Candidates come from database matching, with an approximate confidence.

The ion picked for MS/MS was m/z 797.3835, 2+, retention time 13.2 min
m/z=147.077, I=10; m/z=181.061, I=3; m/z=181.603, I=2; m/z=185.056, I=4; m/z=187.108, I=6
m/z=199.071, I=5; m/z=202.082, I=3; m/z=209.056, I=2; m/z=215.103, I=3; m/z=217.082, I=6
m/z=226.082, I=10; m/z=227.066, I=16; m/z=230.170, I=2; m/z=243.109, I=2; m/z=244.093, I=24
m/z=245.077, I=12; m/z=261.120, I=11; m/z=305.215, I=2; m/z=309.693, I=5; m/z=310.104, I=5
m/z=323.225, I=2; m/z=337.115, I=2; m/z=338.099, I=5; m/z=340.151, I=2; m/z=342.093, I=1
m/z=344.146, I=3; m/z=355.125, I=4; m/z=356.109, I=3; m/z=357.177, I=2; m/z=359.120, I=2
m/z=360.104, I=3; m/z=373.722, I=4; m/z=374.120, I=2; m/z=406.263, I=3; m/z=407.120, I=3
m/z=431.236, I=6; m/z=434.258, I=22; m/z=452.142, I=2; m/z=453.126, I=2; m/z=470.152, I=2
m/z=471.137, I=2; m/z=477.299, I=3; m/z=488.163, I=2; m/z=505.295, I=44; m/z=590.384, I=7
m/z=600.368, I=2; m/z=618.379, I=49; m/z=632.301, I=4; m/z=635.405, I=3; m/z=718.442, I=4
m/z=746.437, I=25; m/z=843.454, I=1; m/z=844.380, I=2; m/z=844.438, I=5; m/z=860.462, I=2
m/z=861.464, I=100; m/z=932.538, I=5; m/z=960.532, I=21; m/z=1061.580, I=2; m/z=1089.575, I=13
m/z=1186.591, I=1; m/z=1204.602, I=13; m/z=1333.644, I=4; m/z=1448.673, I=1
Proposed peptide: [+304.2071]-EALQDVEDENQ
Probability correct: 0.99
Elemental formula: C59[13C]7H105N15[15N]2O28; Theoretical neutral mass: 1592.7491 Da; Precursor error: +2.1 ppm; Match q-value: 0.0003; Taxon: Mus musculus
Assigned peaks: 147.08 y1, 187.11 internal DV-CO, 215.10 internal DV, 217.08 internal ED-CO, 227.07 internal ED-H2O, 243.11 y2-H2O, 244.09 y2-NH3, 245.08 internal ED, 261.12 y2, 305.22 intact tag, 344.15 internal DVE, 356.11 internal EDE-H2O, 357.18 internal LQD, 359.12 internal DEN, 374.12 internal EDE, 406.26 a1, 434.26 b1, 477.30 a2, 488.16 y4-NH3, 505.30 b2, 590.38 a3, 600.37 b3-H2O, 618.38 b3, 718.44 a4, 746.44 b4, 843.45 b5-H2O, 844.44 b5-NH3, 861.46 b5, 932.54 a6, 960.53 b6, 1061.58 a7, 1089.58 b7, 1186.59 b8-H2O, 1204.60 b8, 1333.64 b9

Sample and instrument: The sample derives from Mus musculus. Recorded for this sample: multiplex: pooled TMTpro-16plex channels of mixed experimental conditions. Enzyme: trypsin. MS2 spectra: HCD, acquired on Orbitrap Eclipse.